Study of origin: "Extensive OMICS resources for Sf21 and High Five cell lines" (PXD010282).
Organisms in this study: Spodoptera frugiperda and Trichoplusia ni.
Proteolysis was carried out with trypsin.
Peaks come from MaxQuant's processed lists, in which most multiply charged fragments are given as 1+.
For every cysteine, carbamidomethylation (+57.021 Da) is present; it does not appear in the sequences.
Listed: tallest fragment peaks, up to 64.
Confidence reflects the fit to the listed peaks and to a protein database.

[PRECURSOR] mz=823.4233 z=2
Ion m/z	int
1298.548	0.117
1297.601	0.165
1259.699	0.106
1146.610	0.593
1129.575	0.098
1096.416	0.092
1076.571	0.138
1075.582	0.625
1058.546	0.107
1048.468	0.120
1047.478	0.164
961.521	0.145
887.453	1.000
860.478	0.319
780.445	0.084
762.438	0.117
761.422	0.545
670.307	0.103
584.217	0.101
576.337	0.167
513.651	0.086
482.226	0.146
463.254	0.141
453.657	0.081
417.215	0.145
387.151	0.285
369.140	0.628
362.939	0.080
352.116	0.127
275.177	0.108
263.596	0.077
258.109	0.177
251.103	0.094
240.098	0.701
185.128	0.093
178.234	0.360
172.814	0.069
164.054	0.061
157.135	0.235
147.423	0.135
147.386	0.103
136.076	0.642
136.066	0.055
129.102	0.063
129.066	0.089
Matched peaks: 463.254 y4+, 576.337 y5+ +L, 761.422 y7+ +GQ, 860.478 y8+ +V, 961.521 y9+ +T, 1075.582 y10+ +N, 1146.610 y11+ +A, 1259.699 y12+ +L, 258.109 b2+ +EQ, 387.151 b3+ +E, 129.102 y1-H2O+, 1058.546 y10-NH3+, 1129.575 y11-NH3+, 240.098 b2-H2O+, 369.140 b3-H2O+, 482.226 b4-H2O+, 157.135 int LA-CO, 185.128 int LA
Rank 1: EQELANTVGQLNTTK (high)
Bonds covered: 9 of 14
Protein: LOW QUALITY PROTEIN: kinesin-like protein Klp61F (LOC113501832, A0A7E5WE16)